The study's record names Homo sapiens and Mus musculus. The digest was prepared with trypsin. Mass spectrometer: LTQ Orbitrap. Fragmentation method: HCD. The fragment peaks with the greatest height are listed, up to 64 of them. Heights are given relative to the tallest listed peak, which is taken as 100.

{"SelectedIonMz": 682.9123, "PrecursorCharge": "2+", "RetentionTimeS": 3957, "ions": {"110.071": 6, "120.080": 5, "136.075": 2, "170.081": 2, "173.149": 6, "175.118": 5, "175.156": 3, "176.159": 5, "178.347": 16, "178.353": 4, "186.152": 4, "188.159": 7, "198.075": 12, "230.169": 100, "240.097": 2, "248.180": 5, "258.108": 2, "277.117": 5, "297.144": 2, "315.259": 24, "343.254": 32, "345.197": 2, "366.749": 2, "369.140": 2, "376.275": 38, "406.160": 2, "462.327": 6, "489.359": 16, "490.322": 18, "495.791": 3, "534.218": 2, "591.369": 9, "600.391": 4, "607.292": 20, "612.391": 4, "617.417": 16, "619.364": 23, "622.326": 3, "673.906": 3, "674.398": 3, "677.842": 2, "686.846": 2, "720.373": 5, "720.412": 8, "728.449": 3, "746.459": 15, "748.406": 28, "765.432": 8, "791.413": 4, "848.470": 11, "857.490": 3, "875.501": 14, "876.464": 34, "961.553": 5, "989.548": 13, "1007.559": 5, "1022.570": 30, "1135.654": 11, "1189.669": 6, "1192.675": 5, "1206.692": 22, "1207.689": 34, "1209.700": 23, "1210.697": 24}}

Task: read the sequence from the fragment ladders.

The precursor has m/z 682.9123 and charge 2+, which gives a neutral mass of 1363.810 Da.

y series | from C-terminus | start H2O + H+ (19.018):
y1 376.275: +357.257 = K(+229.16)
y2 489.359: +113.084 = L/I
y3 617.417: +128.058 = Q
y4 746.459: +129.042 = E
y5 875.501: +129.042 = E
y6 1022.570: +147.069 = F
Last y ion to MH+: 342.25 = L/I with the terminal +229.16

b series, reading in from the N-terminus, initial value a proton (1.007):
b1 343.254: +342.247 = L/I with the terminal +229.16
b2 490.322: +147.068 = F
b3 619.364: +129.042 = E
b4 748.406: +129.042 = E
b5 876.464: +128.058 = Q
b6 989.548: +113.084 = L/I
Between the last b ion and the whole peptide (MH+ - H2O): 357.26 = K(+229.16)

This spectrum was matched to (+229.16)-LFEEQLK(+229.16), which has a computed mass of 1363.812 Da. These steps cannot tell L from I.

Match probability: 99%
Interpreted peaks: Imm-F 120.080 | cleaved tag 230.169 | int(EQ-H2O) 240.097 | int(EQ) 258.108 | int(FE) 277.117 | a1 315.259 | b1 343.254 | y1 376.275 | int(FEE) 406.160 | a2 462.327 | y2 489.359 | b2 490.322 | int(FEEQ) 534.218 | a3 591.369 | y3-NH3 600.391 | y3 617.417 | b3 619.364 | parent-H2O^2 673.906 | parent-NH3^2 674.398 | a4 720.412 | y4-H2O 728.449 | y4 746.459 | b4 748.406 | a5 848.470 | y5-H2O 857.490 | y5 875.501 | b5 876.464 | a6 961.553 | b6 989.548 | y6 1022.570